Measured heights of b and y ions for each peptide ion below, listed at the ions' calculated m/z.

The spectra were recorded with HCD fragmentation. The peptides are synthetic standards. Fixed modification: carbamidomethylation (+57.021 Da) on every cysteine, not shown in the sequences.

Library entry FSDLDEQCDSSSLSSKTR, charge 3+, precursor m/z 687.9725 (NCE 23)
175.119,15 = y1
235.108,245 = b2
276.167,10 = y2
289.666,11 = y5 2+
350.135,274 = b3
463.219,88 = b4
476.757,17 = y9 2+
491.294,19 = y4
534.270,18 = y10 2+
578.246,79 = b5
578.326,50 = y5
614.285,166 = y11 2+
678.315,286 = y12 2+
691.410,20 = y6
707.288,18 = b6
742.836,372 = y13 2+
778.442,16 = y7
800.349,889 = y14 2+
835.347,16 = b7
856.891,354 = y15 2+
914.405,1000 = y16 2+
952.506,31 = y9
957.921,544 = y17 2+
1227.563,32 = y11

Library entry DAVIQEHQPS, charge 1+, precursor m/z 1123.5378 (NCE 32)
106.050,19 = y1
187.071,66 = b2
286.140,413 = b3
331.161,43 = y3
399.224,197 = b4
468.220,181 = y4
527.282,103 = b5
597.263,65 = y5
656.325,307 = b6
725.321,66 = y6
793.384,604 = b7
838.405,33 = y7
921.442,1000 = b8
1018.495,22 = b9

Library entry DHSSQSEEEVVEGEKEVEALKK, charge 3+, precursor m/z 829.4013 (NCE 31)
147.113,128 = y1
253.093,1000 = b2
275.208,200 = y2
340.125,198 = b3
386.149,10 = b7 2+
388.292,56 = y3
427.157,39 = b4
450.670,42 = b8 2+
459.329,95 = y4
472.792,28 = y8 2+
515.191,65 = b9 2+
555.216,94 = b5
564.726,35 = b10 2+
565.824,86 = y10 2+
588.372,50 = y5
614.260,13 = b11 2+
630.346,73 = y11 2+
642.248,41 = b6
679.880,85 = y12 2+
687.440,73 = y6
729.414,36 = y13 2+
771.290,74 = b7
793.935,24 = y14 2+
816.483,96 = y7
858.457,21 = y15 2+
900.333,122 = b8
922.978,26 = y16 2+
944.578,76 = y8
949.916,24 = b17 2+
966.494,82 = y17 2+
1014.437,26 = b18 2+
1029.376,281 = b9
1049.956,17 = b19 2+
1074.039,120 = y19 2+
1106.498,21 = b20 2+
1117.555,279 = y20 2+
1128.444,189 = b10
1130.642,173 = y10
1170.546,14 = b21 2+
1227.512,80 = b11
1259.684,166 = y11
1356.555,49 = b12
1358.753,124 = y12
1413.576,11 = b13
1457.821,32 = y13
1542.619,25 = b14
1586.864,17 = y14
1715.906,9 = y15

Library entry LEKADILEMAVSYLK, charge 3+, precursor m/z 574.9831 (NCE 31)
147.113,201 = y1
243.134,175 = b2
260.197,196 = y2
279.150,45 = b5 2+
305.184,28 = y5 2+
335.692,38 = b6 2+
340.703,20 = y6 2+
371.229,24 = b3
392.234,41 = b7 2+
406.223,37 = y7 2+
423.260,167 = y3
442.266,27 = b4
456.755,98 = b8 2+
510.292,631 = y4
522.276,34 = b9 2+
557.293,307 = b5
557.794,22 = b10 2+
609.361,666 = y5
670.377,976 = b6
680.398,1000 = y6
740.908,57 = y13 2+
783.461,302 = b7
811.438,785 = y7
912.504,463 = b8
940.481,504 = y8
1043.544,50 = b9
1053.565,52 = y9
1114.581,32 = b10

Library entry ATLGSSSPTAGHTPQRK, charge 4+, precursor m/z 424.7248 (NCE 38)
147.113,55 = y1
173.092,263 = b2
216.140,16 = y3 2+
264.666,69 = y4 2+
303.214,59 = y2
315.190,27 = y5 2+
343.198,42 = b4
364.868,22 = y10 3+
383.720,73 = y6 2+
412.230,103 = y7 2+
431.272,41 = y3
447.749,138 = y8 2+
498.273,204 = y9 2+
517.262,24 = b6
517.262,24 = b16 3+
528.325,1000 = y4
546.799,166 = y10 2+
590.315,37 = y11 2+
629.373,441 = y5
677.347,36 = y13 2+
766.432,177 = y6
823.453,262 = y7
894.490,163 = y8
995.538,113 = y9
1092.591,65 = y10

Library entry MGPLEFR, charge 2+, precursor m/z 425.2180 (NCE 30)
175.119,72 = y1
189.069,114 = b2
282.661,13 = y4 2+
286.122,62 = b3
322.187,322 = y2
331.187,980 = y5 2+
359.698,88 = y6 2+
451.230,456 = y3
564.314,593 = y4
661.367,447 = y5
718.388,1000 = y6

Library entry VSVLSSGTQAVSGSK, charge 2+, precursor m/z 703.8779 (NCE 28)
147.113,55 = y1
187.108,199 = b2
234.145,28 = y2
286.176,306 = b3
291.166,53 = y3
378.198,268 = y4
399.260,117 = b4
477.267,76 = y5
486.292,33 = b5
504.751,22 = y11 2+
548.304,76 = y6
561.293,88 = y12 2+
610.828,43 = y13 2+
654.344,20 = y14 2+
676.362,70 = y7
777.410,110 = y8
834.432,336 = y9
921.464,468 = y10
930.489,29 = b10
1008.496,1000 = y11
1121.580,386 = y12
1220.648,61 = y13
1307.680,34 = y14